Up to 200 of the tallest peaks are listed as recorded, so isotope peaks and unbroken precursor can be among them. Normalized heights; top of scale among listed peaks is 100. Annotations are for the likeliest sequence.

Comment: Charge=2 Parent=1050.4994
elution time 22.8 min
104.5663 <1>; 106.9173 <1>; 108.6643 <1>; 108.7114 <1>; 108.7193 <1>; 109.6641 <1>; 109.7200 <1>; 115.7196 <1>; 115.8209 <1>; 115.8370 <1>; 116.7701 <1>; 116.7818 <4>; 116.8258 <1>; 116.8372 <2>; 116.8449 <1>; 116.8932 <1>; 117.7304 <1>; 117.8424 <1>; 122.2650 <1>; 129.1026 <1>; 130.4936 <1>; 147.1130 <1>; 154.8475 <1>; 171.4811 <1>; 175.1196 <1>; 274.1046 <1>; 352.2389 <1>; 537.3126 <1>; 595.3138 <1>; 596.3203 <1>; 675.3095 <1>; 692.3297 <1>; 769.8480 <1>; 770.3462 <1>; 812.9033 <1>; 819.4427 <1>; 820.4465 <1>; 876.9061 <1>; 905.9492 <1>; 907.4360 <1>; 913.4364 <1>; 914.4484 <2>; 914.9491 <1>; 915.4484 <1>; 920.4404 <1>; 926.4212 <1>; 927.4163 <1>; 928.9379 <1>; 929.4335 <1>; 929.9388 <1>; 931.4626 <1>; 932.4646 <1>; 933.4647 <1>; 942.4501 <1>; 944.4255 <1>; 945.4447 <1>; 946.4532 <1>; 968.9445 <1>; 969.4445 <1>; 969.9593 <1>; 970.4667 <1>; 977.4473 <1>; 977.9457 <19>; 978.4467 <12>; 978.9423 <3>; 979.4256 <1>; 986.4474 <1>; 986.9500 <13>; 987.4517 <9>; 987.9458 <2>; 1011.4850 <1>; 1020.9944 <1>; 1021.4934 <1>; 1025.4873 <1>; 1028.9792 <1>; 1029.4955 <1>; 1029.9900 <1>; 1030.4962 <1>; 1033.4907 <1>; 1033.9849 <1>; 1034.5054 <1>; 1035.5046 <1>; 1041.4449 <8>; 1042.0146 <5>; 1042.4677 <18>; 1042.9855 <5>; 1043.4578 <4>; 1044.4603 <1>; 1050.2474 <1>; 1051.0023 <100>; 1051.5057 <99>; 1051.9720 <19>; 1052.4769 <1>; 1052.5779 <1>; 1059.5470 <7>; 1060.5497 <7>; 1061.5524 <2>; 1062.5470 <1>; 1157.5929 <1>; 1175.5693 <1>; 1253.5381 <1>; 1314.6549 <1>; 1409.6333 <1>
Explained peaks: y1-H2O at 129.1026, y1 at 147.1130, b3 at 274.1046, b7 at 926.4212, b7 M+1 at 927.4163, b16^2 at 977.4473, b8 at 1041.4449, y9 at 1059.5470, y9 M+1 at 1060.5497, y9 M+2 at 1061.5524, y9 M+3 at 1062.5470
Interpretation: SGEFYWRDPNRETLSDK, very likely
Modified residues: none | Formula: C92H134N26O31 | Monoisotopic mass: 2098.9708 Da | Backbone bonds with an ion: 4 of 16 | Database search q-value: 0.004 | Taxon: Nitratidesulfovibrio vulgaris | Precursor neutral mass: 2098.984 Da | Order not fixed by the main ion series: S1-E3, F4-R7, P9-D16

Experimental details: Species in the dataset: Nitratidesulfovibrio vulgaris str. Hildenborough and Methanococcus maripaludis S2. Conditions of this sample: material: whole cells; medium: CCMA medium, anaerobic, 37 °C; time: stationary phase. Protease for the digest: trypsin. MS instrument: Orbitrap Exploris 480 | fragmentation: HCD.